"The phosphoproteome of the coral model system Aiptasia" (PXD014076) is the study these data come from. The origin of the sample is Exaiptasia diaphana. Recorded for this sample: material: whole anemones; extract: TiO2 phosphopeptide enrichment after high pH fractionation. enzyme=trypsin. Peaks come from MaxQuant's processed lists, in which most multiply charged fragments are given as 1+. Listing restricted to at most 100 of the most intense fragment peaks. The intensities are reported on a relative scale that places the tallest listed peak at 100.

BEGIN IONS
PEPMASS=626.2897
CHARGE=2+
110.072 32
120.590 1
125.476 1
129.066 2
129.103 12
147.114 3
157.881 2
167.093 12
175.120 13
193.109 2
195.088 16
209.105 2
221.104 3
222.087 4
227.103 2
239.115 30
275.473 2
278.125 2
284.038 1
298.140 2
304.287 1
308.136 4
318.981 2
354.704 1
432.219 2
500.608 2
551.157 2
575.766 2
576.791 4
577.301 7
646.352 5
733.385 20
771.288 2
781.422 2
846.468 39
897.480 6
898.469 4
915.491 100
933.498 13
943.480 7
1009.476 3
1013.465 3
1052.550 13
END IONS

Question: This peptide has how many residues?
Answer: 10 residues long.

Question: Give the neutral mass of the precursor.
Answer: Evaluating 2 × (m/z − 1.00728) gives 1250.565 Da.

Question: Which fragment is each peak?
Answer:
ion	m/z
y1	175.120
y3	432.219
y5	646.352
y6	733.385
y7	846.468
y8	1013.465
y9(2+)	575.766
b2	239.115
y8-H3PO4	915.491
y9-H3PO4	1052.550
b2-H2O	221.104
b3-H3PO4	308.136
precursor-H3PO4(2+)	577.301
immonium H	110.072

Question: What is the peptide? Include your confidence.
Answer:
1) THS[Phospho]LSTIQER	0.99

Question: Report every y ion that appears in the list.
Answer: y1, y3, y5, y6, y7, y8 and y9.

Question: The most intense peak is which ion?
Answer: That's y8-H3PO4 at m/z 915.491, in other words the last 8 residues (SLSTIQER), charge 1+ after loss of phosphoric acid.